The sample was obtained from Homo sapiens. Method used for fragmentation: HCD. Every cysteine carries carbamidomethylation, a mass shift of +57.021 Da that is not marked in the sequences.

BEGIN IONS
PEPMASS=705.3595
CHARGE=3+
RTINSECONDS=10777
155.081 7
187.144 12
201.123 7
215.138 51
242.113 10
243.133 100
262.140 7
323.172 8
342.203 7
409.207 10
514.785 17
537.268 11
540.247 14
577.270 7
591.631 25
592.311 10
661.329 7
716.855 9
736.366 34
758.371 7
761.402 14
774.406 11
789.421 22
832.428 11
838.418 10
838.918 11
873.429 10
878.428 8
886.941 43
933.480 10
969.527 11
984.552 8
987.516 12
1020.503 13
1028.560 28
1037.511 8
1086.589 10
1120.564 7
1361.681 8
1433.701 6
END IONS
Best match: LEVPGSVANQVFHPVMFDK
Match probability: 99%
PTMs: none
Mass error: -4.7 ppm
Share of listed intensity explained: 61%
Ions assigned:
155.081	int PG
215.138	a2
242.113	int PGS
243.133	b2
262.140	y2
342.203	b3
409.207	y3
540.247	y4
591.631	y16³⁺
716.855	y12²⁺
736.366	y6
838.418	y15²⁺
838.918	y15²⁺ isotope
873.429	y7
878.428	y16-NH3²⁺
886.941	y16²⁺
1020.503	y8
1361.681	y11